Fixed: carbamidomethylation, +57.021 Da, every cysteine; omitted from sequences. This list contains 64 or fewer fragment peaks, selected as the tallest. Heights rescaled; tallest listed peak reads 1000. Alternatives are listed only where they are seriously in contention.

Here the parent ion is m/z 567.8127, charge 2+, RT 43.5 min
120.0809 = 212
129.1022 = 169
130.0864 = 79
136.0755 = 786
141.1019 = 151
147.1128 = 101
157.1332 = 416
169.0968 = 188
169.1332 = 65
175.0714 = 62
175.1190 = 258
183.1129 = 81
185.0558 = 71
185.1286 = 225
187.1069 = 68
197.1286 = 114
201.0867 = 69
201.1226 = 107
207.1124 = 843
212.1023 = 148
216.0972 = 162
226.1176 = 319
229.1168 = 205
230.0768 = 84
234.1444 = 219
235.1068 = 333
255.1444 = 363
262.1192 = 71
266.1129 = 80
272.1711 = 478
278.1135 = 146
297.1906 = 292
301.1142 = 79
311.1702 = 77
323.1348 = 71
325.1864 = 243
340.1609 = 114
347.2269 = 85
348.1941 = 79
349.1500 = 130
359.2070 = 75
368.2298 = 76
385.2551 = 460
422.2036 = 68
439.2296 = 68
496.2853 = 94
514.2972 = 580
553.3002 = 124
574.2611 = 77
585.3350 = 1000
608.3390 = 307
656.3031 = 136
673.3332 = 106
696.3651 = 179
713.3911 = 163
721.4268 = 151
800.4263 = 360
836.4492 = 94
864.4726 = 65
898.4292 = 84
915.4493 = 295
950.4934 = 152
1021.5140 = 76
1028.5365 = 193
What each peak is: 120.08 is immonium F; 129.10 is y1-H2O; 130.09 is y1-NH3; 147.11 is y1; 157.13 is a2; 185.13 is b2; 234.14 is y2; 347.23 is y3; 608.34 is y6; 721.43 is y7; 836.45 is y8; 950.49 is y9
Best candidate: LANDLGGFLSK
Match probability: 99%
Mods: none; Monoisotopic mass: 1133.6081 Da; Precursor error: +2.4 ppm; Intensity explained: 17%; Bond coverage: 7 of 10; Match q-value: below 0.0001; Residues whose order the peaks leave open: L1-A2, G6-F8

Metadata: Proteins were cut into peptides with trypsin. Instrument: Q Exactive, HCD.